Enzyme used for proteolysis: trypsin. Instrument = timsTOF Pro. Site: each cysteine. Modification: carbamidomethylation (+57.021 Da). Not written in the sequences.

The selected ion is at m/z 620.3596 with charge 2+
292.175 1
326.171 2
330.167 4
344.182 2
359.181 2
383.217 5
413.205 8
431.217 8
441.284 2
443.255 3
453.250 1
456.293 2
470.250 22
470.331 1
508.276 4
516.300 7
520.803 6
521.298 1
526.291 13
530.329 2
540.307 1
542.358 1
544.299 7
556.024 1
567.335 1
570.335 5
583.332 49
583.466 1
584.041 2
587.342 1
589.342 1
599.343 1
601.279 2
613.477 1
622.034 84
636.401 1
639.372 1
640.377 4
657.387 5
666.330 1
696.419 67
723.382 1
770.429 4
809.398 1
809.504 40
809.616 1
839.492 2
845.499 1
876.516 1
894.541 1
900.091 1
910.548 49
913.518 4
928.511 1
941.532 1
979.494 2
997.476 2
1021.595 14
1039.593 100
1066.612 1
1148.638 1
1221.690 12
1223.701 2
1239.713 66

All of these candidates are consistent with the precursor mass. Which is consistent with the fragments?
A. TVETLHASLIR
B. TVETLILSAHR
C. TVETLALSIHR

B; TVETLILSAHR. Matched b and y fragment ions: 7 for A, 12 for B and 7 for C.

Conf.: near certain
Ions assigned: 383.217 (y3 +AHR) | 470.250 (y4 +S) | 583.332 (y5 +L) | 292.175 (y5++) | 696.419 (y6 +I) | 809.504 (y7 +L) | 910.548 (y8 +T) | 1039.593 (y9 +E) | 330.167 (b3 +TVE) | 431.217 (b4 +T) | 544.299 (b5 +L) | 657.387 (b6 +I) | 1021.595 (y9-H2O) | 413.205 (b4-H2O) | 526.291 (b5-H2O) | 639.372 (b6-H2O) | 839.492 (b8-H2O) | 1239.713 (parent) | 326.171 (ETL-H2O internal) | 344.182 (ETL internal) | 443.255 (VETL internal)